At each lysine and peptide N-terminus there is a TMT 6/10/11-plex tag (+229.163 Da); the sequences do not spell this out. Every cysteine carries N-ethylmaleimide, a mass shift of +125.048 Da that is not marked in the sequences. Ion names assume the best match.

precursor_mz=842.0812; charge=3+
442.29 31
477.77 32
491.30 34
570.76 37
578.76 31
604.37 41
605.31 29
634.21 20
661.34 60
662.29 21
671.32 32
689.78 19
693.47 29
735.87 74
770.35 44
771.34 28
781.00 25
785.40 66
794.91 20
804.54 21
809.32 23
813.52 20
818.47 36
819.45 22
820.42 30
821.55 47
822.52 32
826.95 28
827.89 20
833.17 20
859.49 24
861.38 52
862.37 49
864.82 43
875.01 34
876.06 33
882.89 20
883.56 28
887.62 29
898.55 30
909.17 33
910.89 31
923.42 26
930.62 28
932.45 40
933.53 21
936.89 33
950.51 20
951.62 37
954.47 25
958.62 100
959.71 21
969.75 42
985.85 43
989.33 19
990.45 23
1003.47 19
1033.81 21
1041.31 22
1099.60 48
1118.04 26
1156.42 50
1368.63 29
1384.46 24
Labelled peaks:
y4	604.37
y5	661.34
y8	1099.60
y9	1156.42
y10	1384.46
y13 2+	821.55
y18 2+	1041.31
b5	671.32
b6	770.35
b7	883.56
b8	954.47
b10 2+	570.76
b11	1368.63
b15 2+	932.45
b18 2+	1118.04
y5 13C	662.29
b6 13C	771.34
Candidate: DVGGIVLAN[Deamidated]ACGPCIGQWDR
Estimated confidence: very likely
Molecular formula: C107[13C]4H171N28[15N]O34S2
Calculated mass: 2523.2089 Da
Intensity explained: 29%
Backbone bonds with an ion: 11 of 19
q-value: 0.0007
Protein match: Aconitate hydratase, mitochondrial (Aco2, Q99KI0)
Organism: Mus musculus
Precursor neutral mass: 2523.222 Da

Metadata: Species sampled: Mus musculus. Proteolysis was carried out with trypsin. Setup: LTQ Orbitrap Velos, CID. Low-resolution MS/MS; allow 0.5 m/z on fragment masses.